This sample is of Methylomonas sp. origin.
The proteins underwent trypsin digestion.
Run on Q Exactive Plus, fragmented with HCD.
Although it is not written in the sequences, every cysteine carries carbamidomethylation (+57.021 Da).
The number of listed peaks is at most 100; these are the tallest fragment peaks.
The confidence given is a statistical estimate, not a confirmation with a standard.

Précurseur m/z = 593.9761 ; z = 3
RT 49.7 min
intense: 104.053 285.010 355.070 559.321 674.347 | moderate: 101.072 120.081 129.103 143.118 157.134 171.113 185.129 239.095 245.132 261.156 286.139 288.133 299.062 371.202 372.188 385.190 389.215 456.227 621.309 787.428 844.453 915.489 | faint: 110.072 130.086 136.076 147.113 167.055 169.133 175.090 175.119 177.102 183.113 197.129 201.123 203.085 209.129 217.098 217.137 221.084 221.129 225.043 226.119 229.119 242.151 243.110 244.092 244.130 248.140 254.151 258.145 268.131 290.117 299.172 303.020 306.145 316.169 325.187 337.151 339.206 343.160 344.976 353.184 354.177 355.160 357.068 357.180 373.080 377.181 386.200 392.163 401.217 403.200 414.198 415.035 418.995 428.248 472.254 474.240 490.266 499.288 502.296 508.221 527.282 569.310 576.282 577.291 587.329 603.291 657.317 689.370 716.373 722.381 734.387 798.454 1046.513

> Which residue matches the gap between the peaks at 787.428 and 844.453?
The step is 57.025; glycine (G) has residue mass 57.021 and matches it.

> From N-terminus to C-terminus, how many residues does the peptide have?
A total of 17 residues.

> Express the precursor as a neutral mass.
1778.906 Da = 3 × (m/z − 1.00728).

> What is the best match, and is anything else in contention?
- LAFSAMLMAGLDGIQNK [99%]

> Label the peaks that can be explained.
y1	147.113
y2	261.156
y3	389.215
y4	502.296
y5	559.321
y6	674.347
y7	787.428
y8	844.453
y9	915.489
b2	185.129
b5	490.266
b6	621.309
b7	734.387
y1-H2O	129.103
y1-NH3	130.086
y2-NH3	244.130
y3-H2O	371.202
y3-NH3	372.188
y6-NH3	657.317
b4-H2O	401.217
b5-H2O	472.254
b6-H2O	603.291
b7-H2O	716.373
a2	157.134
int(GL-CO)	143.118
int(GL)	171.113
int(AM-CO)	175.090
int(LD-CO)	201.123
int(AM)	203.085
int(ML-CO)	217.137
int(LD)	229.119
int(IQ)	242.151
int(QN)	243.110
int(ML)	245.132
int(GLD)	286.139
int(AFS-H2O)	288.133
int(SAM)	290.117
int(GIQ)	299.172
int(AFS)	306.145
int(AML)	316.169
int(GLDG)	343.160
int(AGLD)	357.180
int(AFSA)	377.181
int(SAML)	403.200
int(DGIQ)	414.198
immonium Q	101.072
immonium M	104.053
immonium F	120.081

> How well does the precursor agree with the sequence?
With a calculated m/z of 593.9759, the error comes to +0.3 ppm.

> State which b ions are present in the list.
b2, b5, b6 and b7.